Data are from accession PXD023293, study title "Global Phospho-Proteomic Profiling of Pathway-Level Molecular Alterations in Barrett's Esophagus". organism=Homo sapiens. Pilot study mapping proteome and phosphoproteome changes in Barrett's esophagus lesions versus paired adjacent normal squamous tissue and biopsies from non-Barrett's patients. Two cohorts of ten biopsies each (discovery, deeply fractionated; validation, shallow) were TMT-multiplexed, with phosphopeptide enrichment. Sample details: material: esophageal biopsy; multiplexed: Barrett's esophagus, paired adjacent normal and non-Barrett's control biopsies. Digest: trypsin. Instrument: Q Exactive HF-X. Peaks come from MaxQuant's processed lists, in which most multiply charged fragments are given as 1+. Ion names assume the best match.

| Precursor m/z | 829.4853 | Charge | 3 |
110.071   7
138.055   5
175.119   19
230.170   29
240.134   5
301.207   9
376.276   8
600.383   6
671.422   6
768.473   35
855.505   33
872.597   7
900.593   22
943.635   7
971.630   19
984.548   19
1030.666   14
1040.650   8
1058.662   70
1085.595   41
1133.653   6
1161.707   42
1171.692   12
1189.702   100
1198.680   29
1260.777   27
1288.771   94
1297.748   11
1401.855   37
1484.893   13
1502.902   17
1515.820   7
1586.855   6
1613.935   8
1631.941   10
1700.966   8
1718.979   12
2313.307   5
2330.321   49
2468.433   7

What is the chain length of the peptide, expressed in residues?
Its length is 19 residues.

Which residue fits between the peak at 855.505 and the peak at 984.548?
Observed difference: 129.043. Matching residue: glutamate (E). Residue mass: 129.043.

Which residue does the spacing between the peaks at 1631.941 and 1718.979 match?
The gap is 87.038, which matches serine (S), residue mass 87.032.

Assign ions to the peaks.
mz,ion
175.12,y1 +R
600.38,y5
671.42,y6 +A
768.47,y7 +P
855.51,y8 +S
984.55,y9 +E
1085.60,y10 +T
1198.68,y11 +I
1297.75,y12 +V
1515.82,y14 +SM
1586.86,y15 +A
301.21,b1 +(tmt)-A
900.59,b4 +LK(tmt)E
971.63,b5 +A
1058.66,b6 +S
1189.70,b7 +M
1288.77,b8 +V
1401.86,b9 +I
1502.90,b10 +T
1631.94,b11 +E
1718.98,b12 +S
1040.65,b6-H2O
1171.69,b7-H2O
1484.89,b10-H2O
1613.94,b11-H2O
1700.97,b12-H2O
872.60,a4
943.64,a5
1030.67,a6
1161.71,a7
1260.78,a8
240.13,PAA internal
230.17,cleaved tag

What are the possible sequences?
1. (tmt)-ALK(tmt)EASMVITESPAALQLR - 0.99